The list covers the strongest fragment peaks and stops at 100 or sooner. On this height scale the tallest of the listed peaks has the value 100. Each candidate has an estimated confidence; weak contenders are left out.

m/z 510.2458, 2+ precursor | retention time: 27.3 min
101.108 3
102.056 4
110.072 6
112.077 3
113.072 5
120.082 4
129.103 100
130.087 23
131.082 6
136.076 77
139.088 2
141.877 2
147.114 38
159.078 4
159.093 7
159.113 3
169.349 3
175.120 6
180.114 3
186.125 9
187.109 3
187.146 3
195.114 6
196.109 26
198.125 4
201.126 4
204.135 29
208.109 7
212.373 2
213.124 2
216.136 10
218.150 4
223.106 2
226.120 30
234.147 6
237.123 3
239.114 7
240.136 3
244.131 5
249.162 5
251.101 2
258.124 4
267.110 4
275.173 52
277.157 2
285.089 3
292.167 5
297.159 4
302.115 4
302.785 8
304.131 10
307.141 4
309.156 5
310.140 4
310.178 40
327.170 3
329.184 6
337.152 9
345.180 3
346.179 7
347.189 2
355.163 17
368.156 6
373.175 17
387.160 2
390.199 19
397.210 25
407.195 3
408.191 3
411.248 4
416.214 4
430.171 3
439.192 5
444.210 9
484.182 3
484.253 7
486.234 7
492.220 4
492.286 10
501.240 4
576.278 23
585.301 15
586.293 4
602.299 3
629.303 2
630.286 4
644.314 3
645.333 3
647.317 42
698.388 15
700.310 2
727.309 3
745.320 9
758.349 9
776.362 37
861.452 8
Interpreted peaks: y1 +K = 147.114 | y2 +G = 204.135 | y3 +A = 275.173 | y4 +D = 390.199 | y5 +W = 576.278 | y6 +A = 647.317 | y7 +E = 776.362 | b2 +(fo)-SK = 244.131 | b3 +E = 373.175 | b4 +A = 444.210 | b5 +W = 630.286 | b6 +D = 745.320 | y1-H2O = 129.103 | y1-NH3 = 130.087 | y2-H2O = 186.125 | y2-NH3 = 187.109 | y6-H2O = 629.303 | y7-H2O = 758.349 | b2-H2O = 226.120 | b3-H2O = 355.163 | b6-H2O = 727.309 | a2 = 216.136 | a3 = 345.180 | a4 = 416.214 | a5 = 602.299 | parent-H2O++ = 501.240 | internal AW = 258.124 | internal WD = 302.115 | internal KEA = 329.184 | internal WDAG = 430.171 | immonium K = 101.108 | immonium E = 102.056 | immonium W = 159.093
Likeliest peptide: (fo)-SKEAWDAGK
Certainty: probable
Mods: formylation on the N-terminus; Error: +5.0 ppm; Matched intensity: 54%; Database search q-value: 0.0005

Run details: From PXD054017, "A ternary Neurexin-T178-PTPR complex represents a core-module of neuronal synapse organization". Organisms in this study: Mus musculus and Rattus norvegicus. Proteolysis was carried out with trypsin. The fragments were produced by HCD.